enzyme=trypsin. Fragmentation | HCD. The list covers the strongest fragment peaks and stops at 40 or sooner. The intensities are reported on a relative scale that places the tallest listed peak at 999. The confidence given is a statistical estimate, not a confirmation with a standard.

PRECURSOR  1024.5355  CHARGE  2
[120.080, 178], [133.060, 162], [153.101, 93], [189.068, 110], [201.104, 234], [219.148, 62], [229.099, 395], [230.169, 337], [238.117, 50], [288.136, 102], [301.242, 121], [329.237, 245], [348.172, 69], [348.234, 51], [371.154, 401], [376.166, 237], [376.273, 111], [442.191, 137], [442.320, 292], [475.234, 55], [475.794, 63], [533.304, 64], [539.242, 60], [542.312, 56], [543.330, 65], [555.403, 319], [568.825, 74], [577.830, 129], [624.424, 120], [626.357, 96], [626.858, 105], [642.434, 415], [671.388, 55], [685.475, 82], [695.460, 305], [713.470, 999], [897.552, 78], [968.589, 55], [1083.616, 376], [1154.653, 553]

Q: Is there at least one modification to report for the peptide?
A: Yes, specifically a TMT 6/10/11-plex tag on the N-terminus.

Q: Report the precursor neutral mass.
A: In daltons, 2047.056, from (m/z − 1.00728) × 2.

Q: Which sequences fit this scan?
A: [TMT6plex]-VIISAPSADAPMFVMGVN
Confidence in the match: 0.99

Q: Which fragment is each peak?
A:
- 120.08: F immonium
- 133.06: y1
- 189.07: internal MG
- 201.10: internal PM-CO
- 229.10: internal PM
- 230.17: intact tag
- 288.14: internal VMG
- 301.24: a1
- 329.24: b1
- 371.15: internal PSAD
- 376.17: internal PMF
- 442.19: internal PSADA
- 442.32: b2
- 475.23: internal PMFV
- 539.24: internal PSADAP
- 555.40: b3
- 624.42: b4-H2O
- 642.43: b4
- 685.48: a5
- 695.46: b5-H2O
- 713.47: b5
- 897.55: b7
- 968.59: b8
- 1083.62: b9
- 1154.65: b10

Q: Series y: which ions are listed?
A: y1.

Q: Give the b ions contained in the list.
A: b1, b2, b3, b4, b5, b7, b8, b9 and b10.